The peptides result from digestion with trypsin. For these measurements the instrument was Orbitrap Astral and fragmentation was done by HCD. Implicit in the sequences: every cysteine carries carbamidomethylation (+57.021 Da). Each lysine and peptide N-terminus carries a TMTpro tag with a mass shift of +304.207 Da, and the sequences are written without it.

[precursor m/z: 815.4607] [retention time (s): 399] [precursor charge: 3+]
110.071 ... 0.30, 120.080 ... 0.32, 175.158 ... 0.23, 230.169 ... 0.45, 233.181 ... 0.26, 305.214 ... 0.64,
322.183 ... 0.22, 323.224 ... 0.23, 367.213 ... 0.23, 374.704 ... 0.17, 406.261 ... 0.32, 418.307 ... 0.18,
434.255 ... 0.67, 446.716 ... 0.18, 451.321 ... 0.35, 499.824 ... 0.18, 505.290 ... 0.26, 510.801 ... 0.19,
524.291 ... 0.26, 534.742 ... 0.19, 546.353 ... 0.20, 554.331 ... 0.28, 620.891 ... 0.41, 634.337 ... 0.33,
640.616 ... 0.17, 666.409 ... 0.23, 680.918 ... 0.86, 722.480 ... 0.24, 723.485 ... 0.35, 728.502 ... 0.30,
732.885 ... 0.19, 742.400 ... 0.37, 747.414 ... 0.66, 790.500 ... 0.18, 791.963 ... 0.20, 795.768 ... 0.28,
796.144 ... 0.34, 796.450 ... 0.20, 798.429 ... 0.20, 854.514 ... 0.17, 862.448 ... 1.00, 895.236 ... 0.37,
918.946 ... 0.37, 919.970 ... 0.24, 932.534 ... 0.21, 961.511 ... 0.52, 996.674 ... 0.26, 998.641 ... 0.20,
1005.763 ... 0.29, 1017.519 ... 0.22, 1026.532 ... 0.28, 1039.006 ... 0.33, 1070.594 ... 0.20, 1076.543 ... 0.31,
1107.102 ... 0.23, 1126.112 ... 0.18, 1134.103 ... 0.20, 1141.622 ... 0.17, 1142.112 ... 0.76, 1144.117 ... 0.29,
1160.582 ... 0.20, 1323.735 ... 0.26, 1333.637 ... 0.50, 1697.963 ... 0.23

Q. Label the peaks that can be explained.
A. 451.321 -> y(1); 998.641 -> y(3); 499.824 -> y(3)++; 620.891 -> y(5)++; 791.963 -> y(8)++; 1697.963 -> y(9); 434.255 -> b(1); 505.290 -> b(2); 634.337 -> b(3); 747.414 -> b(4); 862.448 -> b(5); 961.511 -> b(6); 1333.637 -> b(9); 406.261 -> a(1); 305.214 -> cleaved tag

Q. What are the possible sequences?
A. EAELDVNEELDKK [confident]

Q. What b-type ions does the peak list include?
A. b1, b2, b3, b4, b5, b6 and b9.

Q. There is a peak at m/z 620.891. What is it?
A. That peak, m/z 620.891, is y(5)++: the last 5 residues (ELDKK), charge 2+.